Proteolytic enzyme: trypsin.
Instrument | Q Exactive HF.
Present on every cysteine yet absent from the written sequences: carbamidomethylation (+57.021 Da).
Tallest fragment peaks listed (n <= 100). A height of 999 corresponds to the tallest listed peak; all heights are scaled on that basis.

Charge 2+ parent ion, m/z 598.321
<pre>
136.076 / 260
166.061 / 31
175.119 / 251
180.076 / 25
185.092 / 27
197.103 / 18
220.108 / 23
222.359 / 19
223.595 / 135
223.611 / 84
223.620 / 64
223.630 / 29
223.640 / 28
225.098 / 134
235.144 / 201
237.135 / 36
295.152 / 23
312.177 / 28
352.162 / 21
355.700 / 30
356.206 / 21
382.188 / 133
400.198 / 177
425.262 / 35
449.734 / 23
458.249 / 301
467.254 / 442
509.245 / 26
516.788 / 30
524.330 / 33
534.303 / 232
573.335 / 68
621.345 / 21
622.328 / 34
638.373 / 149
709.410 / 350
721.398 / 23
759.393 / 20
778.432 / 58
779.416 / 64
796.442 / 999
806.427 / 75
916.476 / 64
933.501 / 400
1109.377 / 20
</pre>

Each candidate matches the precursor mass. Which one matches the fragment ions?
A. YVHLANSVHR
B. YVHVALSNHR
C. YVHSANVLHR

Option: C; peptide: YVHSANVLHR.

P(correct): 99%
Peak identities: 136.076 is Y immonium, 175.119 is y1, 197.103 is int(HS-CO), 225.098 is int(HS), 235.144 is a2, 237.135 is int(VH), 295.152 is y2-NH3, 312.177 is y2, 382.188 is b3-H2O, 400.198 is b3, 425.262 is y3, 458.249 is y8-H2O^2, 467.254 is y8^2, 516.788 is y9^2, 524.330 is y4, 621.345 is y5-NH3, 638.373 is y5, 709.410 is y6, 778.432 is y7-H2O, 779.416 is y7-NH3, 796.442 is y7, 916.476 is y8-NH3, 933.501 is y8